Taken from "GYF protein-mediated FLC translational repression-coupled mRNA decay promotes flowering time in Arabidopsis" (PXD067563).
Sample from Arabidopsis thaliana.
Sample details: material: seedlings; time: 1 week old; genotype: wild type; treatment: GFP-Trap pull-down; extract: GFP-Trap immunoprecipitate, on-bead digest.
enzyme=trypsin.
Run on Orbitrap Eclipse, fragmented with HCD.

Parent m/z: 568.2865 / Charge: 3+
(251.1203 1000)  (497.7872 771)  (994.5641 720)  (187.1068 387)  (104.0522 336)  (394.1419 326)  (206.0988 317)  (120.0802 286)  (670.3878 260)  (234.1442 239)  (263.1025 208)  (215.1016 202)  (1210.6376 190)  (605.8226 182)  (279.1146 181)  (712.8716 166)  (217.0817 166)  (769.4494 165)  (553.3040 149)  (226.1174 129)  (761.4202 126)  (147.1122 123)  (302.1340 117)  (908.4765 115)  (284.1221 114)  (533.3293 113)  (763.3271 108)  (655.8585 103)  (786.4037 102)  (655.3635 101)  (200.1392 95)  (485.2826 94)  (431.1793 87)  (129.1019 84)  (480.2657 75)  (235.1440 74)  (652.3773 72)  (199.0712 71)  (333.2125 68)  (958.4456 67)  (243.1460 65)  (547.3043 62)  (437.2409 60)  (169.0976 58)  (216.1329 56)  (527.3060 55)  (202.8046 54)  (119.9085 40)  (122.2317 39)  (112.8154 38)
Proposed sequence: MFDVSEPQVHSIVSK, probability 99%
Monoisotopic mass: 1701.8396 Da; Precursor mass error: -1.1 ppm; Matched intensity: 83%; Backbone bonds with an ion: 11 of 14; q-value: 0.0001
Explained peaks: 147.11 y1, 234.14 y2, 333.21 y3, 533.33 y5, 670.39 y6, 769.45 y7, 994.56 y9, 497.79 y9(2+), 1210.64 y11, 605.82 y11(2+), 655.36 y12(2+), 437.24 y12(3+), 712.87 y13(2+), 786.40 y14(2+), 279.11 b2, 394.14 b3, 129.10 y1-18, 216.13 y2-18, 652.38 y6-18, 553.30 y10-18(2+), 251.12 a2, 169.10 internal-VS-18, 187.11 internal-VS, 199.07 internal-SE-18, 215.10 internal-DV, 217.08 internal-SE, 226.12 internal-PQ, 263.10 internal-FD, 284.12 internal-DVS-18, 302.13 internal-DVS, 431.18 internal-DVSE, 104.05 imm M, 120.08 imm F